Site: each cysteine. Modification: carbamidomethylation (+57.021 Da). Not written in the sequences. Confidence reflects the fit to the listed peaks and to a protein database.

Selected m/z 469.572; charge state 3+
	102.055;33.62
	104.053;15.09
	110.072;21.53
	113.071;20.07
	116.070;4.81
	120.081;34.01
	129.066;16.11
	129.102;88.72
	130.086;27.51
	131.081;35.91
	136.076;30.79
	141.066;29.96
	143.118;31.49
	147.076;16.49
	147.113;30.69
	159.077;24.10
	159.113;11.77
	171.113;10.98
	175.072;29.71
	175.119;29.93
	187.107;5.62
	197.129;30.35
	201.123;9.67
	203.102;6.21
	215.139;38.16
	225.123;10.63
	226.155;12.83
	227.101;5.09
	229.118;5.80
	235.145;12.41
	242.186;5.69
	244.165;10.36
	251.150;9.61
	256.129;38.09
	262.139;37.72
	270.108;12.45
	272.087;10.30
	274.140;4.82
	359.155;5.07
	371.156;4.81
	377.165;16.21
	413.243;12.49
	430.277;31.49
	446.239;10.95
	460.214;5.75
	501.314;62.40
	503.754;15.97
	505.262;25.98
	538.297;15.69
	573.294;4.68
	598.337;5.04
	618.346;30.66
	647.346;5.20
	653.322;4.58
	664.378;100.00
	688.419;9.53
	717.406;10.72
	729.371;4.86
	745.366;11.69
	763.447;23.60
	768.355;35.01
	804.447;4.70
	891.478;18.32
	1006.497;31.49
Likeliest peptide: GTEIDSSVIKDDK
Assignment confidence: 99%
Modifications: none
Share of listed intensity explained: 41%
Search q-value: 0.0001
Neutral mass: 1405.694 Da
Residues the ladder does not order: G1-T2, E3-I4
Annotation:
m/z 102.055: Imm-E
m/z 129.102: y1-H2O
m/z 130.086: y1-NH3
m/z 131.081: a2
m/z 141.066: b2-H2O
m/z 147.113: y1
m/z 159.077: b2
m/z 256.129: internal SSV-H2O
m/z 262.139: y2
m/z 270.108: b3-H2O
m/z 274.140: internal SSV
m/z 359.155: y3-H2O
m/z 377.165: y3
m/z 446.239: y8++
m/z 503.754: y9++
m/z 505.262: y4
m/z 573.294: b11++
m/z 618.346: y5
m/z 717.406: y6
m/z 804.447: y7
m/z 891.478: y8
m/z 1006.497: y9

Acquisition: Protein digestion was performed with trypsin. Spectrometer: Q Exactive.